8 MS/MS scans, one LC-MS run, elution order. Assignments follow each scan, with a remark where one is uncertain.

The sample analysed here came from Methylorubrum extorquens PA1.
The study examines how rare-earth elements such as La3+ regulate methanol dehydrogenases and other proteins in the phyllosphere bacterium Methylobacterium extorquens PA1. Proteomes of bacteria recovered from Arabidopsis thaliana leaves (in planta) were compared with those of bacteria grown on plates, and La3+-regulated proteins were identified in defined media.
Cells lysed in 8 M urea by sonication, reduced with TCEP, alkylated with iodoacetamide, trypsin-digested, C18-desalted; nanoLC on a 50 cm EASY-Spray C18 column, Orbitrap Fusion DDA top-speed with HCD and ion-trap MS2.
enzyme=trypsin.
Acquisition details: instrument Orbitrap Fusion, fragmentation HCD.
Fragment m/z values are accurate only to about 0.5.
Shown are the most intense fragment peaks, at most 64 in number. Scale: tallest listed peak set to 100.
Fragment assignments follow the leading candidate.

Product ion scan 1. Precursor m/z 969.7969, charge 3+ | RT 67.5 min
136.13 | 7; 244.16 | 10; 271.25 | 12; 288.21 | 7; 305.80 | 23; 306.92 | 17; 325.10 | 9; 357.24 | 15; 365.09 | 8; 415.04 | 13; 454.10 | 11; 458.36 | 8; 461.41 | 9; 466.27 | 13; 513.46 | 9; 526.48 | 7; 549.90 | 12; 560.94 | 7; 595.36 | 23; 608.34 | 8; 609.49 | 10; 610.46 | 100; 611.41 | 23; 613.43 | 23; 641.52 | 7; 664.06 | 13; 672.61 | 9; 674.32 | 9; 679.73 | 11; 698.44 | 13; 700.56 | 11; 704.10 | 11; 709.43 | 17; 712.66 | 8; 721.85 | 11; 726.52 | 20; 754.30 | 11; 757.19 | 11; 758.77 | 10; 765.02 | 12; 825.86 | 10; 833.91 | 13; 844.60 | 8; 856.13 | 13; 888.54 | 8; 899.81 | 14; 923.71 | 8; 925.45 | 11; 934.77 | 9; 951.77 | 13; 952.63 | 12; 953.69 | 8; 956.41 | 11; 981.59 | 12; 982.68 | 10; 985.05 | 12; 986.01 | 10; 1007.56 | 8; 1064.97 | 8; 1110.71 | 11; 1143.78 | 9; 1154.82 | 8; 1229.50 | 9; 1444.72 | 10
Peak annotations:
| m/z | ion |
|---|---|
| 288.21 | y2 +LR |
| 513.46 | y4 +PQ |
| 610.46 | y5 +P |
| 305.80 | y5++ |
| 709.43 | y6 +V |
| 271.25 | b2 +(+43.01)-VK |
| 136.13 | b2++ |
| 613.43 | b5 +LDN |
| 700.56 | b6 +S |
| 595.36 | b5-H2O |
| 611.41 | y5 M+1 |
Matches:
1. (+43.01)-VKLDNSADDDDDSAGGPNLQQVPPQLR (unlikely)
2. VK(+43.01)LDNSADDDDDSAGGPNLQQVPPQLR (unlikely)
The fragments leave the site open.

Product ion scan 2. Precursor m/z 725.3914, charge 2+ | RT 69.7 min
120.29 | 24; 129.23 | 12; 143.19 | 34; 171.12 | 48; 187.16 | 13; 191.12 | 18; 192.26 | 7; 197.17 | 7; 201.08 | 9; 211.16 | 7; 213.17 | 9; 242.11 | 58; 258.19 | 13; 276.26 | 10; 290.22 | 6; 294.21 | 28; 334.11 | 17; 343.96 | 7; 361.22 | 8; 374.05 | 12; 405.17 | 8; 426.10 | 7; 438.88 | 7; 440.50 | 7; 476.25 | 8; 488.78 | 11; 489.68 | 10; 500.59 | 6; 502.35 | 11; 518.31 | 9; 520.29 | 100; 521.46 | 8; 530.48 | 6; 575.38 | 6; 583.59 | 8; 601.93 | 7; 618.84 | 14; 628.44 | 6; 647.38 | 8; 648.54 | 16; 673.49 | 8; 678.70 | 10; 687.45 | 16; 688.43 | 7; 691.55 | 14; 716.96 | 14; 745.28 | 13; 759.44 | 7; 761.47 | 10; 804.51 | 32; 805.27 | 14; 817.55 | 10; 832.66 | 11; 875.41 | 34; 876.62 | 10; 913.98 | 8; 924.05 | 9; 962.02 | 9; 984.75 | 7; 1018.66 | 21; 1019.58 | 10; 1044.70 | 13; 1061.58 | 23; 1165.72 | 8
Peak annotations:
| m/z | ion |
|---|---|
| 294.21 | y2 +FK |
| 520.29 | y4 +PE |
| 804.51 | y6 +LK(+43.01) |
| 875.41 | y7 +A |
| 1061.58 | y9 +GE |
| 171.12 | b2 +AV |
| 242.11 | b3 +A |
| 575.38 | b6 +FGE |
| 759.44 | b8 +AL |
| 276.26 | y2-H2O |
| 405.17 | y3-H2O |
| 628.44 | b7-H2O |
| 143.19 | a2 |
| 361.22 | a4 |
| 521.46 | y4 M+1 |
Matches:
1. AVAFGEALK(+43.01)PEFK (probable)

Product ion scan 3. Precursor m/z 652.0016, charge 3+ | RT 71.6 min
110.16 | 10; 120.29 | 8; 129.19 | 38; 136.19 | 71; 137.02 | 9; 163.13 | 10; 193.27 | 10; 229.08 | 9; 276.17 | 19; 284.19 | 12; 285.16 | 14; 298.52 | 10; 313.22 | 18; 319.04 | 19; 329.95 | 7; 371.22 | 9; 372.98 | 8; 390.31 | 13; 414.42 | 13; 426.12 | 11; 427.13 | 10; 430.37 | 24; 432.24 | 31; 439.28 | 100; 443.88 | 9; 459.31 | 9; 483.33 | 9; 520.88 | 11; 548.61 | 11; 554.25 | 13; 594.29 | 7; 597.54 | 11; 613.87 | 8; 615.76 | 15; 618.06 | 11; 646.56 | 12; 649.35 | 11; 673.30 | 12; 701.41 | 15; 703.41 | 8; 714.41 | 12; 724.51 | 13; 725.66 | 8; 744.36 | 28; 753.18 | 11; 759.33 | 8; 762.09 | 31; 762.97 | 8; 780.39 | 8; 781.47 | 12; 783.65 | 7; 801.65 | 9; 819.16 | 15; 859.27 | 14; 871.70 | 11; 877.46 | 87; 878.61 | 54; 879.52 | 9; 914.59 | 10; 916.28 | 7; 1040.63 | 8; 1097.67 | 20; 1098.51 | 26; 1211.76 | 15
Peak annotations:
| m/z | ion |
|---|---|
| 284.19 | y2 +HK |
| 193.27 | y3++ +T |
| 649.35 | y5 +TY |
| 780.39 | y6 +M |
| 877.46 | y7 +P |
| 439.28 | y7++ |
| 1040.63 | y8 +Y |
| 520.88 | y8++ |
| 1097.67 | y9 +G |
| 762.09 | y14++ |
| 319.04 | b2 +(+43.01)-FK |
| 432.24 | b3 +I |
| 673.30 | b6 +PSG |
| 744.36 | b7 +A |
| 372.98 | b7++ |
| 914.59 | b9 +IG |
| 129.19 | y1-H2O |
| 163.13 | a1 |
| 110.16 | imm. H |
| 120.29 | imm. F |
| 136.19 | imm. Y |
| 878.61 | y7 M+1 |
Matches:
1. (+43.01)-FKIPSGAIGYPMTYTHK (probable)

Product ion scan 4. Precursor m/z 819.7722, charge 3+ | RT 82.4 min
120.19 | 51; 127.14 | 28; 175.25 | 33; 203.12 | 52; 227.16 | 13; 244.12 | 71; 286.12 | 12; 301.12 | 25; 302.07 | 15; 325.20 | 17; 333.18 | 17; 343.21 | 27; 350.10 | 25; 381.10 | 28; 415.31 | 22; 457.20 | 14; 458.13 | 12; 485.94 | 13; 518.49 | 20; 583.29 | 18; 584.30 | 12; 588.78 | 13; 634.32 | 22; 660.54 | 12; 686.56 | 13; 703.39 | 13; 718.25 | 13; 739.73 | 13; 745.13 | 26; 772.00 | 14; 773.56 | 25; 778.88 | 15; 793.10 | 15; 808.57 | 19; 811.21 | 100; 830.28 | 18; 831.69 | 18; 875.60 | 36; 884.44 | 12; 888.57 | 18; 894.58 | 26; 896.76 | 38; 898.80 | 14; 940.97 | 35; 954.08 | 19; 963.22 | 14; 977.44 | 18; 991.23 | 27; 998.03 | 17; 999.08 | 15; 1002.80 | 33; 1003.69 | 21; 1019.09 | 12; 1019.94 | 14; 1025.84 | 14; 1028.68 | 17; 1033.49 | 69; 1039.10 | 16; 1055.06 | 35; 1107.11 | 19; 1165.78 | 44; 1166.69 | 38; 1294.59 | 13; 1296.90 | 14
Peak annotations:
| m/z | ion |
|---|---|
| 244.12 | y2 +PK |
| 1028.68 | y9 |
| 1165.78 | y10 +H |
| 583.29 | y10++ |
| 896.76 | y16++ |
| 1019.09 | y18++ +NM |
| 1055.06 | y19++ +A |
| 203.12 | b2 +AM |
| 350.10 | b3 +F |
| 227.16 | y2-NH3 |
| 940.97 | b17-H2O++ |
| 175.25 | a2 |
| 120.19 | imm. F |
| 1166.69 | y10 M+1 |
Matches:
1. AMFANMSAALIK(+43.01)HEQIVTTLPK (possible)

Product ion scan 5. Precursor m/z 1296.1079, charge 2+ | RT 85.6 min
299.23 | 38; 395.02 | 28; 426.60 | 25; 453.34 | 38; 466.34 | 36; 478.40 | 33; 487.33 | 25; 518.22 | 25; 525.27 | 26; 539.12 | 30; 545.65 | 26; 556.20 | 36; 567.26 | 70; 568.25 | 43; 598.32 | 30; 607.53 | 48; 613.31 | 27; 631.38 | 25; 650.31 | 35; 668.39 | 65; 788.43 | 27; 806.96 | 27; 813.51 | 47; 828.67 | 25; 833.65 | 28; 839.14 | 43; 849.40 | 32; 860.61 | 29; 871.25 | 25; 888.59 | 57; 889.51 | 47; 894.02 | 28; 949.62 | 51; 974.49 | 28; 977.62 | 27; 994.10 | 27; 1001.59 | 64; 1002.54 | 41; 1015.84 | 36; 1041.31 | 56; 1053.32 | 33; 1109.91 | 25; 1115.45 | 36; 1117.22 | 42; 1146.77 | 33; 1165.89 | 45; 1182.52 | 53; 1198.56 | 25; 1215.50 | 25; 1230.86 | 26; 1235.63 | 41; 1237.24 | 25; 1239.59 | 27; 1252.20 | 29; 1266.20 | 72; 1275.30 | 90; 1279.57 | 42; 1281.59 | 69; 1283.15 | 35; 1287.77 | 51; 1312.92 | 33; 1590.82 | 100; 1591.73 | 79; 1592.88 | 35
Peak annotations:
| m/z | ion |
|---|---|
| 1182.52 | y10 |
| 1281.59 | y11 +V |
| 1590.82 | y14 +PVL |
| 567.26 | b4 |
| 668.39 | b5 +T |
| 1001.59 | b8 +YGL |
| 650.31 | b5-H2O |
| 1002.54 | b8 M+1 |
| 1591.73 | y14 M+1 |
Matches:
1. (+43.01)-AWHETYGLPVLVTNC(+57.02)SNNYGPR (unlikely)

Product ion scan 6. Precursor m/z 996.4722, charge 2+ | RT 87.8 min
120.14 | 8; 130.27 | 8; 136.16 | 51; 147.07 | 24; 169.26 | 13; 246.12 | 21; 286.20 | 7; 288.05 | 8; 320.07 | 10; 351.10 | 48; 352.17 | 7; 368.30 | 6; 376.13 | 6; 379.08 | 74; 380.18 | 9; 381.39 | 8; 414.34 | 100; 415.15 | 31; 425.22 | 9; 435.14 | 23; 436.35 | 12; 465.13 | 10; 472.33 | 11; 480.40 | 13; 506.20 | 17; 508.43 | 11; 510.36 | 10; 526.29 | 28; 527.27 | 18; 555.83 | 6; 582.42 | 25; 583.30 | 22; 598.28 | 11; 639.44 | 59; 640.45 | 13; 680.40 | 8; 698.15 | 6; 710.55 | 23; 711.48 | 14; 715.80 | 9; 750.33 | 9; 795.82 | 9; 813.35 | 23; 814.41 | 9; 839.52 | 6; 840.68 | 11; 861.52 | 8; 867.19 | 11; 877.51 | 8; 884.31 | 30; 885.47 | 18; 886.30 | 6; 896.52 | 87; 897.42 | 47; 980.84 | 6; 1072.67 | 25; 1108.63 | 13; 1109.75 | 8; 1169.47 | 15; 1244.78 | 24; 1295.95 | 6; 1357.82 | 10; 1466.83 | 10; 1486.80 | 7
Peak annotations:
| m/z | ion |
|---|---|
| 147.07 | y1 +K |
| 246.12 | y2 +V |
| 414.34 | y4 +PA |
| 582.42 | y6 +PA |
| 639.44 | y7 +G |
| 710.55 | y8 +A |
| 839.52 | y9 +E |
| 896.52 | y10 +G |
| 1108.63 | y12 +LV |
| 1466.83 | y16 |
| 379.08 | b3 +(+43.01)-GDY |
| 526.29 | b4 +F |
| 583.30 | b5 +G |
| 698.15 | b6 +D |
| 813.35 | b7 +D |
| 884.31 | b8 +A |
| 680.40 | b6-H2O |
| 351.10 | a3 |
| 120.14 | imm. F |
| 136.16 | imm. Y |
| 380.18 | b3 M+1 |
| 415.15 | y4 M+1 |
| 640.45 | y7 M+1 |
| 711.48 | y8 M+1 |
| 814.41 | b7 M+1 |
| 885.47 | b8 M+1 |
| 897.42 | y10 M+1 |
| 1109.75 | y12 M+1 |
Matches:
1. (+43.01)-GDYFGDDALVGEAGPAPAVK (probable)

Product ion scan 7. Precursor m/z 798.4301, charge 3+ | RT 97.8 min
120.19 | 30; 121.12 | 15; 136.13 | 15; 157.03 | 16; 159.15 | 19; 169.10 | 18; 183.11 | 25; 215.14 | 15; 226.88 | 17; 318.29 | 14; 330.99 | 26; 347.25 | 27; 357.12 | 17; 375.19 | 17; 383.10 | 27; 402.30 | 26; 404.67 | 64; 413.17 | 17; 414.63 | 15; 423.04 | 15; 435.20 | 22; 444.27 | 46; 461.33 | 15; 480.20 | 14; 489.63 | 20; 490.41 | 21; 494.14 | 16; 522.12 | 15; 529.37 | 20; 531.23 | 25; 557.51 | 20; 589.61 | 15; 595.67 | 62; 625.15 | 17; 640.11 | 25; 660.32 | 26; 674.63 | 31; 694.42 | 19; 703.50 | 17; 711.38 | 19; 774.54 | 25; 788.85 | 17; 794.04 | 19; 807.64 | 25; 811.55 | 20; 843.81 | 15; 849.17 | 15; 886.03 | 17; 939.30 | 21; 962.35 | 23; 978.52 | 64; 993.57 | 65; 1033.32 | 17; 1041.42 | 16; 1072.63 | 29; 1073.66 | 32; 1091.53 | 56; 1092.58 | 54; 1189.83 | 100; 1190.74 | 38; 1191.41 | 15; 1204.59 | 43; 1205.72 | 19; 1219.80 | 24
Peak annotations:
| m/z | ion |
|---|---|
| 347.25 | y3 +VTK |
| 444.27 | y4 +P |
| 531.23 | y5 +S |
| 694.42 | y6 +Y |
| 807.64 | y7 +L |
| 993.57 | y9 +DA |
| 1189.83 | y11 +PV |
| 595.67 | y11++ |
| 640.11 | b5 |
| 711.38 | b6 +A |
| 404.67 | b7++ +P |
| 461.33 | b8++ +I |
| 978.52 | b9 +G |
| 489.63 | b9++ |
| 1091.53 | b10 +L |
| 1204.59 | b11 +I |
| 1073.66 | b20++ |
| 136.13 | imm. Y |
| 1190.74 | y11 M+1 |
| 1205.72 | b11 M+1 |
Matches:
1. (+27.99)-NRPEDAPIGLIPVDALYSPVTK (possible)

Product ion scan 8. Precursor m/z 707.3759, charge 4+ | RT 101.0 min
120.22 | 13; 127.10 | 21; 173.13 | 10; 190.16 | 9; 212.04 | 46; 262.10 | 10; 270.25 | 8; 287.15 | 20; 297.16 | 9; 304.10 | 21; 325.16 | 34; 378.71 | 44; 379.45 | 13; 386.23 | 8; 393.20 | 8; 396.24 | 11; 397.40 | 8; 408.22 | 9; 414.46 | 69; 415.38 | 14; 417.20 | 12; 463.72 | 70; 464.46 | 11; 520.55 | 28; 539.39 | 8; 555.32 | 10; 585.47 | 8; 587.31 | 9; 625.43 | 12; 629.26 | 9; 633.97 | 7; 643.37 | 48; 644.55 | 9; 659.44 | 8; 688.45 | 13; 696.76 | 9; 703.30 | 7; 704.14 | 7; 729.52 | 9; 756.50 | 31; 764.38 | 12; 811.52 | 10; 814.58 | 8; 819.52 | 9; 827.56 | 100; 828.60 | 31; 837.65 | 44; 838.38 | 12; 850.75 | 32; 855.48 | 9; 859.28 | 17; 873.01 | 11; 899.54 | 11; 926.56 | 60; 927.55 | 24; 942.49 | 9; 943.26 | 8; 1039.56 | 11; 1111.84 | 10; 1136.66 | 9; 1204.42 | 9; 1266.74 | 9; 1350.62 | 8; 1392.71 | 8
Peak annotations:
| m/z | ion |
|---|---|
| 190.16 | y1 +K(+43.01) |
| 304.10 | y2 +N |
| 1392.71 | y11 |
| 859.28 | y14++ +PNL |
| 643.37 | b6 |
| 756.50 | b7 +L |
| 378.71 | b7++ |
| 827.56 | b8 +A |
| 414.46 | b8++ |
| 926.56 | b9 +V |
| 463.72 | b9++ |
| 1039.56 | b10 +I |
| 520.55 | b10++ |
| 173.13 | y1-NH3 |
| 287.15 | y2-NH3 |
| 625.43 | b6-H2O |
| 837.65 | b16-H2O++ |
| 703.30 | prec-H2O++++ |
| 120.22 | imm. F |
| 644.55 | b6 M+1 |
| 828.60 | b8 M+1 |
| 927.55 | b9 M+1 |
Matches:
1. HGFTSLLAVIAPNLPC(+57.02)KPNTLMFNK(+43.01) (possible)